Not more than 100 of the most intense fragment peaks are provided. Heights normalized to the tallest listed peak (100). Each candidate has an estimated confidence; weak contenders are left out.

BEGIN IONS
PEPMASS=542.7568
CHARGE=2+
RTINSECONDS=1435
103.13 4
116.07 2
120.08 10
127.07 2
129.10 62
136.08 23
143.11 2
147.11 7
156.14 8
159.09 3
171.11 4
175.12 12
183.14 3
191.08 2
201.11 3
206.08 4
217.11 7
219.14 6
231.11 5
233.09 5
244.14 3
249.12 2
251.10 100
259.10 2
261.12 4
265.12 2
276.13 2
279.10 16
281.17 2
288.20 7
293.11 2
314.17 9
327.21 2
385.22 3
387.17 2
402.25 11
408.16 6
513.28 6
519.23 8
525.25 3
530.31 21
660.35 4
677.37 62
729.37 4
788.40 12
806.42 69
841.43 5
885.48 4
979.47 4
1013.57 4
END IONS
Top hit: DYEFQNIR
Confidence: 0.80
Competing matches: DYEFQNLR (0.20)
The sequence fits with Ile and with Leu.
Labelled peaks (best match): y1 175.12; y2 288.20; y3 402.25; y4 530.31; y5 677.37; y6 806.42; b2 279.10; y3-NH3 385.22; y4-NH3 513.28; y5-NH3 660.35; y6-H2O 788.40; a2 251.10; internal YE-CO 265.12; internal YE 293.11; immonium F 120.08; immonium Y 136.08

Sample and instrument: The peptides come from proteins digested with trypsin.